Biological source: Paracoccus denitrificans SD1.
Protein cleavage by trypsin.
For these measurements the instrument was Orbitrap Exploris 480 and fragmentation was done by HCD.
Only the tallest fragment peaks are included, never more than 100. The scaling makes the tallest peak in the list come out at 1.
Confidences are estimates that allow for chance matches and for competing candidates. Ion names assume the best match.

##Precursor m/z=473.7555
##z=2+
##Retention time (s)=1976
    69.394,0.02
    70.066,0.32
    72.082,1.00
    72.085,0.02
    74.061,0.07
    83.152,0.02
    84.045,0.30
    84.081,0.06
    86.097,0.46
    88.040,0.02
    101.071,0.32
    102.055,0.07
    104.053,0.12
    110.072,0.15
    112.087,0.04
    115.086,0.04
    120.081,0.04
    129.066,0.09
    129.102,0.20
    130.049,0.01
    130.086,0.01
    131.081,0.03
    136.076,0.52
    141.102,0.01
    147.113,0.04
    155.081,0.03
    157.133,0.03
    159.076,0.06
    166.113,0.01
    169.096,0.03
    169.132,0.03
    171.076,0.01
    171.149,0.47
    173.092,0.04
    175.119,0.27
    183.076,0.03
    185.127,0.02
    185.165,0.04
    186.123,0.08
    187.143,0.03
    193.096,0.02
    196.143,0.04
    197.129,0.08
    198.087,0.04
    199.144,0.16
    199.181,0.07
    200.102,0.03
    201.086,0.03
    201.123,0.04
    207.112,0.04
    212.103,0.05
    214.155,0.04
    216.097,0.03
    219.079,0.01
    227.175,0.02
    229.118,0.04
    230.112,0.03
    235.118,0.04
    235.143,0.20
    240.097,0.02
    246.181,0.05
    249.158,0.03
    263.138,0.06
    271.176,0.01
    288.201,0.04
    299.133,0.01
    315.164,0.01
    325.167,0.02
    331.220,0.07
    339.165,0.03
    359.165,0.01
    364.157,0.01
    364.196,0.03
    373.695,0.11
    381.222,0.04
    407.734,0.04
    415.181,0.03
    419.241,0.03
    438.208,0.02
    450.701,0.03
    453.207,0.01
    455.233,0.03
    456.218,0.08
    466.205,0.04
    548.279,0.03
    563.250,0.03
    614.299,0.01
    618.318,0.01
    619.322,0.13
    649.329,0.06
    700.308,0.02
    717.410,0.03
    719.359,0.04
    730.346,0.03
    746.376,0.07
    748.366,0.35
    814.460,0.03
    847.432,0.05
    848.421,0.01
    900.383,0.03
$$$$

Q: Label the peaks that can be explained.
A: y1 +R (175.12), y2 +L (288.20), y3 +M (419.24), y4 +E (548.28), y5 +A (619.32), y6 +E (748.37), y7 +V (847.43), b2 +VV (199.14), y2-NH3 (271.18), y6-H2O (730.35), a2 (171.15), immonium V (72.08), immonium E-H2O (84.05), immonium L/I (86.10), immonium E (102.06), immonium M (104.05), immonium R-NH3 (112.09)

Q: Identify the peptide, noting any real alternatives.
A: VVEAEMLR, 99%

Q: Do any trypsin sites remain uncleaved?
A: Count: 0.

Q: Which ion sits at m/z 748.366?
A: At m/z 748.366: y6, corresponding to the last 6 residues (EAEMLR), charge 1+.